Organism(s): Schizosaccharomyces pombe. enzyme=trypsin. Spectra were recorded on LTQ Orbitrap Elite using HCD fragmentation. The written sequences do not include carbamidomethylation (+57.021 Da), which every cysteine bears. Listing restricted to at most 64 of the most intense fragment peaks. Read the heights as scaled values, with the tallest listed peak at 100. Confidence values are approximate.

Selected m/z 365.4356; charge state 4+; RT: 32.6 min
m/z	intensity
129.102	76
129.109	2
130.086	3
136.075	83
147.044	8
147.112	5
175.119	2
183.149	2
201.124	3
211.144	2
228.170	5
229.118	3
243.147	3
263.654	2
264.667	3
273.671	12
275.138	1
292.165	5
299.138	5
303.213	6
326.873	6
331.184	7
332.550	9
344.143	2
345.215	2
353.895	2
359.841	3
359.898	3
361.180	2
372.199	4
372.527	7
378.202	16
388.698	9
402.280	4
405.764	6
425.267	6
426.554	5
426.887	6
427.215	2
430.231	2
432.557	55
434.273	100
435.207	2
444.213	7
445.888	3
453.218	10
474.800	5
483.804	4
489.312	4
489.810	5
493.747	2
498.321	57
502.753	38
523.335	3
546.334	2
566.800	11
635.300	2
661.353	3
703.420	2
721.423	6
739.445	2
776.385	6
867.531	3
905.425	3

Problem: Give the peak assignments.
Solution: y1 at 175.119, y2 at 303.213, y3 at 402.280, y4 at 489.312, y5 at 546.334, y5^2 at 273.671, y6^2 at 331.184, y7 at 776.385, y7^2 at 388.698, y8 at 905.425, y8^2 at 453.218, y9^2 at 502.753, y10^2 at 566.800, y10^3 at 378.202, y11^3 at 432.557, y5-H2O^2 at 264.667, y8-H2O^2 at 444.213, y9-H2O^2 at 493.747, a2 at 299.138, precursor-NH3^4 at 361.180, VE-CO internal at 201.124, KV internal at 228.170, VE internal at 229.118, YK internal at 292.165, VED internal at 344.143, imm(Y) at 136.075

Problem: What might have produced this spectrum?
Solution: YYKVEDDGSVKR (confidence 99%)